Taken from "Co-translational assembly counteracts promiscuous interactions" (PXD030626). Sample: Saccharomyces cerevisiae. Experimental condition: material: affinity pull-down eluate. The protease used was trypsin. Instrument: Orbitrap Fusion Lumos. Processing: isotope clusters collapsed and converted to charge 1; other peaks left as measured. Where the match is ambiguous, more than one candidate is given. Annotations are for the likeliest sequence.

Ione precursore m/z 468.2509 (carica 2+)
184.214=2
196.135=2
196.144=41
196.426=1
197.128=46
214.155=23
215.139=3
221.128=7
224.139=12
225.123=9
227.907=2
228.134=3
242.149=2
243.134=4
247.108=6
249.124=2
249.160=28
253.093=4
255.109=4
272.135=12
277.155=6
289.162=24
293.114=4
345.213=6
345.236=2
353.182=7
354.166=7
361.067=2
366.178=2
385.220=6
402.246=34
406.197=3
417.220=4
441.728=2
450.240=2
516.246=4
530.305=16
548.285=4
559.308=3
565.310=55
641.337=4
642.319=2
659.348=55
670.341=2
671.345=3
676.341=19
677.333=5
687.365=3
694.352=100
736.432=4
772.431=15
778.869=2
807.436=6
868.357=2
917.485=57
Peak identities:
249.160,a_2
272.135,y_2-NH3
277.155,b_2
289.162,y_2
406.197,b_3
417.220,y_3
530.305,y_4
641.337,y_5-H2O
642.319,y_5-NH3
659.348,y_5
772.431,y_6
Candidates:
  YLELQNR (probable, 95%)
Modifications: none
Error: +0.0 ppm
Backbone bonds with an ion: 5 of 6
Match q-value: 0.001
Protein: Golgi apparatus membrane protein TVP38 (TVP38, P36164)
Order not fixed by the main ion series: N6-R7